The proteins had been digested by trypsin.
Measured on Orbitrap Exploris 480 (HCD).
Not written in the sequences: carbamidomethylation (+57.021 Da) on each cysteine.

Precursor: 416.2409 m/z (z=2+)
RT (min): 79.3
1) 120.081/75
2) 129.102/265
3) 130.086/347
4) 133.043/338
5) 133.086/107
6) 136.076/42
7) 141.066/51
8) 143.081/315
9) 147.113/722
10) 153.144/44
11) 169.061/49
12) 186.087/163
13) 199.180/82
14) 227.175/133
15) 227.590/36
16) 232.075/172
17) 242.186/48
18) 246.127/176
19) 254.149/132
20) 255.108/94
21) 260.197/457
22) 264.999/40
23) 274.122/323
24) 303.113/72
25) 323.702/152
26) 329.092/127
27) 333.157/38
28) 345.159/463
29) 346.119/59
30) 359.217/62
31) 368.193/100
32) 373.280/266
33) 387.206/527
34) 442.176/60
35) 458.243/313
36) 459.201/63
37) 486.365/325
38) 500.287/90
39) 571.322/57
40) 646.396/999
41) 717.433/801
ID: (carb)-AACLLIK (0.80)
What each peak is: 646.396 = y5+, 717.433 = y6+, 147.113 = y1+, 387.206 = int. CLL, 345.159 = int. ACL, 260.197 = y2+, 130.086 = y1-NH3+, 133.043 = imm(C(cam)), 486.365 = y4+, 274.122 = int. CL, 458.243 = int. ACLL, 373.280 = y3+, 129.102 = y1-H2O+, 246.127 = int. CL-CO, 232.075 = int. AC, 186.087 = b2+, 323.702 = y5++, 227.175 = int. LL, 500.287 = int. CLLI, 199.180 = int. LL-CO, 459.201 = b4+, 359.217 = y6++, 346.119 = b3+, 242.186 = y2-H2O+